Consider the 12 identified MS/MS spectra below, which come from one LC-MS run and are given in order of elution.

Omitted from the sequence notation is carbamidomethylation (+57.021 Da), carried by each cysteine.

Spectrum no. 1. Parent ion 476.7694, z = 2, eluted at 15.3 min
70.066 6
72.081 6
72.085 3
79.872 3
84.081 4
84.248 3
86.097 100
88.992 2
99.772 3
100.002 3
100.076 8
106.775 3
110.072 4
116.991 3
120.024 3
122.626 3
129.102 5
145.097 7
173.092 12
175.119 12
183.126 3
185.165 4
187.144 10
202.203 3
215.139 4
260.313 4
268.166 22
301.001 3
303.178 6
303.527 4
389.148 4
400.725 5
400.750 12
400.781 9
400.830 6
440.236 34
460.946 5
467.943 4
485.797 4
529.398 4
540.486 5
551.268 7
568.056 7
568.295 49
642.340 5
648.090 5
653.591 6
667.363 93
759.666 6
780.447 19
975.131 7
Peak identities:
  175.119 y1+
  303.178 y2+
  440.236 y3+
  568.295 y4+
  667.363 y5+
  780.447 y6+
  173.092 b2+
  551.268 y4-NH3+
  268.166 b3-H2O+
  145.097 a2+
  187.144 int(TI-CO)
  215.139 int(TI)
  72.081 imm. V
  86.097 imm. L/I
  110.072 imm. H
Likeliest peptide: ATIVQHQR 0.99
Modified residues: none
Mass error: -0.8 ppm
Backbone bonds with an ion: 6 of 7

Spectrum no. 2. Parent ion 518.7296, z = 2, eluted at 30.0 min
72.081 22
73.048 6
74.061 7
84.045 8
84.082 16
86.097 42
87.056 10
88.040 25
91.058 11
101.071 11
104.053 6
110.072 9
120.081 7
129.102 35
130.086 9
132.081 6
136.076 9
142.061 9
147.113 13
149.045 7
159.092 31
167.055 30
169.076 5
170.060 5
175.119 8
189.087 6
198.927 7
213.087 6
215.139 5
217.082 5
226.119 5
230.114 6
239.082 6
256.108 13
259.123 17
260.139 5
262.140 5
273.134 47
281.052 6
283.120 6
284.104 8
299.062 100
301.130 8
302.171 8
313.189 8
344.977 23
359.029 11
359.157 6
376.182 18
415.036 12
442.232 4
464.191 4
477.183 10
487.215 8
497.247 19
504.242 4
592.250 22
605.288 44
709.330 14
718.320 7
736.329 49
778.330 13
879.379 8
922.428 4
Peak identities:
  147.113 y1+
  262.140 y2+
  376.182 y3+
  504.242 y4+
  605.288 y5+
  736.329 y6+
  301.130 b2+
  129.102 y1-H2O+
  130.086 y1-NH3+
  359.157 y3-NH3+
  487.215 y4-NH3+
  718.320 y6-H2O+
  283.120 b2-H2O+
  284.104 b2-NH3+
  87.056 a1+
  273.134 a2+
  74.061 imm. T
  84.045 imm. Q-NH3
  84.082 imm. K-NH3
  88.040 imm. D
  101.071 imm. Q
  104.053 imm. M
  159.092 imm. W
Likeliest peptide: NWMTQNDK 0.99
Modified residues: none
Mass error: +0.3 ppm
Backbone bonds with an ion: 6 of 7

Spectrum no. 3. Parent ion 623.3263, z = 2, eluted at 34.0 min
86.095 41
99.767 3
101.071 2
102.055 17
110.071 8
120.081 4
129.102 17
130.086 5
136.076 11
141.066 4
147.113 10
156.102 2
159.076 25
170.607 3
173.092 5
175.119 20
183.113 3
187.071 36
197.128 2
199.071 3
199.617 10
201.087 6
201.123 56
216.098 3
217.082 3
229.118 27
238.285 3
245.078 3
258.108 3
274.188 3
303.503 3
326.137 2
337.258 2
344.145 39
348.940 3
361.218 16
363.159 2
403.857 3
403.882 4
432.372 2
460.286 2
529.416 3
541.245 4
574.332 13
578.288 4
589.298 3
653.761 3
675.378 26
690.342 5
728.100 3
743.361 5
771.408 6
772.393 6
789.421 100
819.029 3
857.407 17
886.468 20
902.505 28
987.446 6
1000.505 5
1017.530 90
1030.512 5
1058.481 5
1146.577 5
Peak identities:
  175.119 y1+
  274.188 y2+
  361.218 y3+
  460.286 y4+
  574.332 y5+
  675.378 y6+
  789.421 y7+
  902.505 y8+
  1017.530 y9+
  1146.577 y10+
  229.118 b2+
  344.145 b3+
  771.408 y7-H2O+
  772.393 y7-NH3+
  1000.505 y9-NH3+
  326.137 b3-H2O+
  201.123 a2+
  216.098 int(NT)
  217.082 int(ED-CO)
  245.078 int(ED)
  86.095 imm. L/I
  102.055 imm. E
Likeliest peptide: VEDINTNVSVR 0.99
Modified residues: none
Mass error: +1.6 ppm
Backbone bonds with an ion: 10 of 10

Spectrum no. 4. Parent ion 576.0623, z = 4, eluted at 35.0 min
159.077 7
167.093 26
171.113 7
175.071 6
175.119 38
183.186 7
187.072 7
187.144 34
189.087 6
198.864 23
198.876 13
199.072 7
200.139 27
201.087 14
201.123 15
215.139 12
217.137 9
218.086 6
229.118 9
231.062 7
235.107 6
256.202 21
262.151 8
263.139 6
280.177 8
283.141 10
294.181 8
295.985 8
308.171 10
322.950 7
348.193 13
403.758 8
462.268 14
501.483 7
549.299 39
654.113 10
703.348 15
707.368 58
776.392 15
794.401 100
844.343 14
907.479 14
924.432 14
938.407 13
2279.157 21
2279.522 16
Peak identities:
  175.119 y1+
  262.151 y2+
  462.268 y4+
  549.299 y5+
  707.368 y7+
  794.401 y8+
  907.479 y9+
  776.392 y8-H2O+
  283.141 int(PGQ)
Likeliest peptide: RKGVLTNSPGQGGAAISGTSLSSR 0.90
Modified residues: none
Mass error: +0.2 ppm
Backbone bonds with an ion: 7 of 23

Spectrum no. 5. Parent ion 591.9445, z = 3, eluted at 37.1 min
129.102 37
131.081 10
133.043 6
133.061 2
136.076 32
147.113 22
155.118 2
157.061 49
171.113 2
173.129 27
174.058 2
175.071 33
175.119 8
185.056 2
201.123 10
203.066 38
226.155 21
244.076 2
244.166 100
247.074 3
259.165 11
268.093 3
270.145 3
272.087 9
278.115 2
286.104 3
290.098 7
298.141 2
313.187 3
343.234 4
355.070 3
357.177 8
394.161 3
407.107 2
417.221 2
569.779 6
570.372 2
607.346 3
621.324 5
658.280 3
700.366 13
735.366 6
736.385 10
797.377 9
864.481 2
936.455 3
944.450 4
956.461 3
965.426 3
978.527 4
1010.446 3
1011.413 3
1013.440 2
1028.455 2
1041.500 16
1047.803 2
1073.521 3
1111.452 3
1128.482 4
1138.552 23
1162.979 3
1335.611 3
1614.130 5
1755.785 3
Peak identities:
  147.113 y1+
  244.166 y2+
  343.234 y3+
  607.346 y5+
  736.385 y6+
  864.481 y7+
  978.527 y8+
  203.066 b2+
  290.098 b3+
  129.102 y1-H2O+
  226.155 y2-H2O+
  185.056 b2-H2O+
  272.087 b3-H2O+
  175.071 a2+
  173.129 int(SL-CO)
  201.123 int(SL)
  278.115 int(YN)
  394.161 int(ETY)
  136.076 imm. Y
Likeliest peptide: SDSLDDYNKETYVPK 0.99
Modified residues: none
Mass error: +0.7 ppm
Backbone bonds with an ion: 9 of 14

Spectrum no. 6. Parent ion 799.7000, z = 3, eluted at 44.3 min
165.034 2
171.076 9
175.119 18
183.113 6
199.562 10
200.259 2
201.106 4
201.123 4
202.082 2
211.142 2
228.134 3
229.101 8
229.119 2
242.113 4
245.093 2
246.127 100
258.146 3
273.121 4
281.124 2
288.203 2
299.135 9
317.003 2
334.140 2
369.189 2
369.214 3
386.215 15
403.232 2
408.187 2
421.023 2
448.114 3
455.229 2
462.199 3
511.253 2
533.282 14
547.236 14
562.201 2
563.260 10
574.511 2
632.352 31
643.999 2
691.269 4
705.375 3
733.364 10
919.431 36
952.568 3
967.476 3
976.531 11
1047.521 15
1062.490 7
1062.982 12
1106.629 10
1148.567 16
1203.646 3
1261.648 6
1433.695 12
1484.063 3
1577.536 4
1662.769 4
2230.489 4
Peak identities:
  175.119 y1+
  403.232 y3+
  563.260 y4+
  733.364 y6+
  919.431 y8+
  1047.521 y9+
  1148.567 y10+
  1261.648 y11+
  1433.695 y13+
  1662.769 y15+
  1062.490 y19++
  273.121 y2-NH3+
  246.127 a2+
  201.123 int(DL-CO)
  202.082 int(SN)
  211.142 int(IP)
  229.119 int(DL)
  281.124 int(PSN-H2O)
  299.135 int(PSN)
  462.199 int(PSNY)
  691.269 int(PSNYND)
Likeliest peptide: CIPSNYNDGDLTKGEAVCLDR 0.99
Modified residues: only the fixed ones
Mass error: +1.9 ppm
Backbone bonds with an ion: 11 of 20

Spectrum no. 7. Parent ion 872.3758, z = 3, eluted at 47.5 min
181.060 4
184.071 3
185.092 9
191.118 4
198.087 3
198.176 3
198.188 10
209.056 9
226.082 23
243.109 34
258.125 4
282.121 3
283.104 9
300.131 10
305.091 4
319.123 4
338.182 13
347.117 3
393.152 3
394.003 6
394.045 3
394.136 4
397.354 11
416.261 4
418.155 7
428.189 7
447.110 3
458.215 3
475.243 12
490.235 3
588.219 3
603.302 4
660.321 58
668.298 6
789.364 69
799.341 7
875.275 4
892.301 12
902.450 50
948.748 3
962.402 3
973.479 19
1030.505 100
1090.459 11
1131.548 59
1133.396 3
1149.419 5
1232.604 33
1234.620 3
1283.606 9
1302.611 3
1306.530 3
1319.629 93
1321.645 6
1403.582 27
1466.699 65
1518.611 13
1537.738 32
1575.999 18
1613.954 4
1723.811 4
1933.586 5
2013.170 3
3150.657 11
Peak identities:
  338.182 y2+
  475.243 y3+
  603.302 y4+
  660.321 y5+
  789.364 y6+
  902.450 y7+
  973.479 y8+
  1030.505 y9+
  1131.548 y10+
  1232.604 y11+
  1319.629 y12+
  1466.699 y13+
  1537.738 y14+
  1723.811 y15+
  243.109 b2+
  300.131 b3+
  428.189 b4+
  588.219 b5+
  892.301 b8+
  1149.419 b10+
  458.215 y3-NH3+
  1302.611 y12-NH3+
  226.082 b2-NH3+
  282.121 b3-H2O+
  283.104 b3-NH3+
  875.275 b8-NH3+
  258.125 int(WA)
  305.091 int(CGS)
  319.123 int(CW-CO)
  347.117 int(CW)
  418.155 int(CWA)
Likeliest peptide: NQGQCGSCWAFSTTGAIEGQHYR 0.99
Modified residues: only the fixed ones
Mass error: -0.8 ppm
Backbone bonds with an ion: 18 of 22
Likely interfering peptide: IIDPSEQYMTYNDR (2+), giving y5+ 668.298, y6+ 799.341, y7+ 962.402, y8+ 1090.459, y10+ 1306.530, y11+ 1403.582, y12+ 1518.611

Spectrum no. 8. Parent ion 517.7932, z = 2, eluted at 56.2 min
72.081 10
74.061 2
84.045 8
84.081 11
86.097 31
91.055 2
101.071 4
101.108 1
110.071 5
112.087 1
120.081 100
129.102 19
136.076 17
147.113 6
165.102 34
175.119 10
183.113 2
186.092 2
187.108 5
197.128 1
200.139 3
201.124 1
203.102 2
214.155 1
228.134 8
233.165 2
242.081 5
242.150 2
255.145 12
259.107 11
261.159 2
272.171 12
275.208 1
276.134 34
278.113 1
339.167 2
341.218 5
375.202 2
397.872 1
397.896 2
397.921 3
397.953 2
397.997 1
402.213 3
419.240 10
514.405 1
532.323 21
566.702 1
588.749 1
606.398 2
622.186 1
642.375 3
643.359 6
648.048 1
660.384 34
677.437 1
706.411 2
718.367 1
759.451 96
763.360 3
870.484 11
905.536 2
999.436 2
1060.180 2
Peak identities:
  175.119 y1+
  272.171 y2+
  419.240 y3+
  532.323 y4+
  660.384 y5+
  759.451 y6+
  276.134 b2+
  375.202 b3+
  255.145 y2-NH3+
  402.213 y3-NH3+
  643.359 y5-NH3+
  870.484 y7-NH3+
  259.107 b2-NH3+
  200.139 int(QV-CO)
  214.155 int(QL-CO)
  228.134 int(QV)
  233.165 int(LF-CO)
  242.150 int(QL)
  261.159 int(LF)
  341.218 int(VQL)
  72.081 imm. V
  84.045 imm. Q-NH3
  86.097 imm. L/I
  101.071 imm. Q
  112.087 imm. R-NH3
  120.081 imm. F
Likeliest peptide: FQVQLFPR 0.99
Modified residues: none
Mass error: +0.9 ppm
Backbone bonds with an ion: 6 of 7

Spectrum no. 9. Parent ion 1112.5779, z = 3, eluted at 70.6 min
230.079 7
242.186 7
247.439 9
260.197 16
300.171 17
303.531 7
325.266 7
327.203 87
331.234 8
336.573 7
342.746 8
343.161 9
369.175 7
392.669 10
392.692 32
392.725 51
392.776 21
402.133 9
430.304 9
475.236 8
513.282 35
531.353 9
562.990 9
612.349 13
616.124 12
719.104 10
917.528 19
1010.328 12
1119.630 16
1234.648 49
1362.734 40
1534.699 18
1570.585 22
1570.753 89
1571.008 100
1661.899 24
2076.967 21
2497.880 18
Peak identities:
  260.197 y2+
  331.234 y3+
  430.304 y4+
  531.353 y5+
  917.528 y9+
  1119.630 y11+
  1234.648 y12+
  1362.734 y13+
  1661.899 y16+
  327.203 b3+
  513.282 b4+
  612.349 b5+
  242.186 y2-H2O+
Likeliest peptide: NVIWVEDEKEGYVLADIKDTTGDTITVALK 0.90
Modified residues: none
Mass error: -2.0 ppm
Backbone bonds with an ion: 12 of 29

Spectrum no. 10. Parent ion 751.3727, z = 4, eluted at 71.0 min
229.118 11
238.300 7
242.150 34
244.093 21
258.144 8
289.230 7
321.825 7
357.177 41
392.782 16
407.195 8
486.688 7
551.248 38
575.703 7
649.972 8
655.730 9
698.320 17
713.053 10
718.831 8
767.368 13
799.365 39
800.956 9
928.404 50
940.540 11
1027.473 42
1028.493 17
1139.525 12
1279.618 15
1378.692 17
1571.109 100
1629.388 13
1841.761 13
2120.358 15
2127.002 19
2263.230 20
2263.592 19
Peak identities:
  407.195 y3+
  551.248 y5+
  698.320 y6+
  799.365 y7+
  928.404 y8+
  1027.473 y9+
  767.368 b7+
  1279.618 b13+
  1378.692 b14+
  258.144 y2-H2O+
  242.150 int(AAV)
  357.177 int(LQD)
Likeliest peptide: IKESHGDIEGAAAVLQDLQVETFGSMEK 0.90
Modified residues: none
Mass error: -2.9 ppm
Backbone bonds with an ion: 9 of 27

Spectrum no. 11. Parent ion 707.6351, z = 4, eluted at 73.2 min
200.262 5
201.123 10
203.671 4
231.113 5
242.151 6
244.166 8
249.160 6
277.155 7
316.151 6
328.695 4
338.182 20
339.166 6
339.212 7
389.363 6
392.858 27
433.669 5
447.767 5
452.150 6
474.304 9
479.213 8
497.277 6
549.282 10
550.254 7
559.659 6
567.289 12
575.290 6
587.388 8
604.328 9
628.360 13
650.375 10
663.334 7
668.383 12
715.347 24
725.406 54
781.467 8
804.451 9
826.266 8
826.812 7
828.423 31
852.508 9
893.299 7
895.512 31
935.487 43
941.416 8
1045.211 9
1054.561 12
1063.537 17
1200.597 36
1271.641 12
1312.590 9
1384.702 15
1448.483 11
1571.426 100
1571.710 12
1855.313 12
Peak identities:
  604.328 y5+
  804.451 y7+
  935.487 y8+
  1063.537 y9+
  1200.597 y10+
  1271.641 y11+
  668.383 b6+
  781.467 b7+
  852.508 b8+
  1054.561 b10+
  650.375 b6-H2O+
  316.151 int(SDI)
  479.213 int(SDIY)
Likeliest peptide: KRPANTLASDIYIIAHQMSITDQIK 0.90
Modified residues: none
Mass error: +1.8 ppm
Backbone bonds with an ion: 10 of 24

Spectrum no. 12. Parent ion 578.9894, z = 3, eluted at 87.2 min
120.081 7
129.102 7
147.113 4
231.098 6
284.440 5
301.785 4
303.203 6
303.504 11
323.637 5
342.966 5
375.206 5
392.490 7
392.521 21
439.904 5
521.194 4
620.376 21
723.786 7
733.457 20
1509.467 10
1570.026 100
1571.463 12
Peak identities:
  147.113 y1+
  303.203 y3+
  620.376 y6+
  733.457 y7+
  129.102 y1-H2O+
  375.206 int(GFLG)
  120.081 imm. F
Likeliest peptide: ITETELESVLGFLGVK 0.90
Modified residues: none
Mass error: +0.7 ppm
Backbone bonds with an ion: 4 of 15

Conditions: This one is from Schistosoma mansoni. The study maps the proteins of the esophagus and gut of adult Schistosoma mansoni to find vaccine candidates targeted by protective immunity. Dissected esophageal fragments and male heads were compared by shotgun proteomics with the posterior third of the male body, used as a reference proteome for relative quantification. Sample conditions: material: esophageal fragment; time: adult, 45 days after mouse infection. Protease for the digest: trypsin.